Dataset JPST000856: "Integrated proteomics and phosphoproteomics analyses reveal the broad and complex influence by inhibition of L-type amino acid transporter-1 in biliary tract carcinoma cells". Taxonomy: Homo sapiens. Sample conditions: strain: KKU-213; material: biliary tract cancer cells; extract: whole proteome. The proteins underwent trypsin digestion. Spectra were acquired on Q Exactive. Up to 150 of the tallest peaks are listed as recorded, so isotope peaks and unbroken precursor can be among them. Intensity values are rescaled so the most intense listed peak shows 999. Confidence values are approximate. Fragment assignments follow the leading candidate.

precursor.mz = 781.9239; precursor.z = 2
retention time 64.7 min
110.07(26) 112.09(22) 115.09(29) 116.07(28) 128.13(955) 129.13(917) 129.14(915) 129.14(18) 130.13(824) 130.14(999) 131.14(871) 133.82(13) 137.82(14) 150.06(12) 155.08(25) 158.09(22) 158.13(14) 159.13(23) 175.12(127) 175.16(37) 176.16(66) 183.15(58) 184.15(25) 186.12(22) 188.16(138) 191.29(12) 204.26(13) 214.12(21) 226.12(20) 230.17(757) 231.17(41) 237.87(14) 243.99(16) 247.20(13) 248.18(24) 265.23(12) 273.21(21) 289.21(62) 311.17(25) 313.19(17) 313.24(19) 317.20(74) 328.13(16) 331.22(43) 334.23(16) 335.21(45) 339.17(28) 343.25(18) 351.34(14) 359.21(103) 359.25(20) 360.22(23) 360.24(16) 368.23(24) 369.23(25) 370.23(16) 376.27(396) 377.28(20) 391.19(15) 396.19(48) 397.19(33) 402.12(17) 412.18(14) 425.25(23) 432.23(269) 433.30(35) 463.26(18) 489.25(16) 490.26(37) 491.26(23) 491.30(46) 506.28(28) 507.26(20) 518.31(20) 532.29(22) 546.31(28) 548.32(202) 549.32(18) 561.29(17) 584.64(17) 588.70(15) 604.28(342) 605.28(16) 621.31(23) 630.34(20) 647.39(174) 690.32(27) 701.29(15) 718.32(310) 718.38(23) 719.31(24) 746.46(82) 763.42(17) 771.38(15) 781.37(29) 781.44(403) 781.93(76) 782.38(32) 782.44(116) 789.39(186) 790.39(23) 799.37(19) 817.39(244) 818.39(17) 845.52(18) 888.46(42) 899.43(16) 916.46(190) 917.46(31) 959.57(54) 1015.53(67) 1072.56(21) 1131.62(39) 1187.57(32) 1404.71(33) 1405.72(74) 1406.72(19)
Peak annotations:
376.27  y(1) +K[+229.1629]
491.30  y(2) +D
548.32  y(3) +G
647.39  y(4) +V
746.46  y(5) +V
845.52  y(6) +V
959.57  y(7) +N
1131.62  y(9) +GD
317.20  b(1) +[+229.1629]-S
432.23  b(2) +N[+0.9840]
489.25  b(3) +G
604.28  b(4) +D
718.32  b(5) +N
817.39  b(6) +V
916.46  b(7) +V
1015.53  b(8) +V
1187.57  b(10) +GD
359.25  y(1)-NH3
701.29  b(5)-NH3
799.37  b(6)-H2O
899.43  b(7)-NH3
289.21  a(1)
690.32  a(5)
789.39  a(6)
888.46  a(7)
781.93  precursor^2
186.12  int NV-CO
214.12  int NV
313.19  int NVV
402.12  int N[+0.9840]GDN
230.17  whole tag
128.13  tag reporter
129.13  tag reporter
129.14  tag reporter
129.14  tag reporter
130.13  tag reporter
130.14  tag reporter
131.14  tag reporter
231.17  whole tag M+1
377.28  y(1) M+1
549.32  y(3) M+1
605.28  b(4) M+1
790.39  a(6) M+1
818.39  b(6) M+1
917.46  b(7) M+1
Proposed peptides:
1. [+229.1629]-SN[+0.9840]GDNVVVGDK[+229.1629] - 0.99
Modified residues: a TMT 6/10/11-plex tag on the N-terminus, deamidation on N2 and a TMT 6/10/11-plex tag on K11
Formula: C60[13C]8H113N15[15N]2O24
Precursor mass error: -1.3 ppm
Bond coverage: 10 of 10
Species: Homo sapiens
Precursor neutral mass: 1561.833 Da